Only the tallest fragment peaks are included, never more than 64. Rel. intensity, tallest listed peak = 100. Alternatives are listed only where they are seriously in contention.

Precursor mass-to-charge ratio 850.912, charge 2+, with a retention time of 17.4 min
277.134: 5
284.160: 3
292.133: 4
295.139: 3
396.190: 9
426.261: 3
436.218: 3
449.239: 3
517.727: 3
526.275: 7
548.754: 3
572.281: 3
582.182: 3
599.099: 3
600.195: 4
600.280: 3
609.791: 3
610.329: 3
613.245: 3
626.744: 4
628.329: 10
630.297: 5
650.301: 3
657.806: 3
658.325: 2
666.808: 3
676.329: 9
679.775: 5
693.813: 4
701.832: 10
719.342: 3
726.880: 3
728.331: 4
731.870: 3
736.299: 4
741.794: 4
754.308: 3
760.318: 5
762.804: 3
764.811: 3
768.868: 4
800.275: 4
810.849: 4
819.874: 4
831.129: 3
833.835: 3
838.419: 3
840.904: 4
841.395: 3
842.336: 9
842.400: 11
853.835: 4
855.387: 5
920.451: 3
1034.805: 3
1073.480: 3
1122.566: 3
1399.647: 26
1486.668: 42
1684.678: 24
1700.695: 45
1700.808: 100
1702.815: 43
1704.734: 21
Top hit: LTSPQTPMLC(+57.02)HPVGY
How sure: 50%
Also possible: something unlisted - 50%
Fragment ions:
m/z 572.281: y5
m/z 1073.480: y9
m/z 1399.647: y12
m/z 1486.668: y13
m/z 628.329: b6
m/z 731.870: b13 2+
m/z 284.160: b3-H2O
m/z 610.329: b6-H2O
m/z 838.419: b8-H2O
m/z 842.400: precursor-NH3 2+
m/z 1700.808: precursor

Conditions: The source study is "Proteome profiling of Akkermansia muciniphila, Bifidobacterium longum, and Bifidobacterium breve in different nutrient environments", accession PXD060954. Species: Akkermansia muciniphila ATCC BAA-835. Sample conditions: strain: ATCC BAA-835; treatment: monoculture; medium: BHI base medium; material: cell pellet; time: 24 h. For digestion, trypsin was used. Source instrument: timsTOF Pro.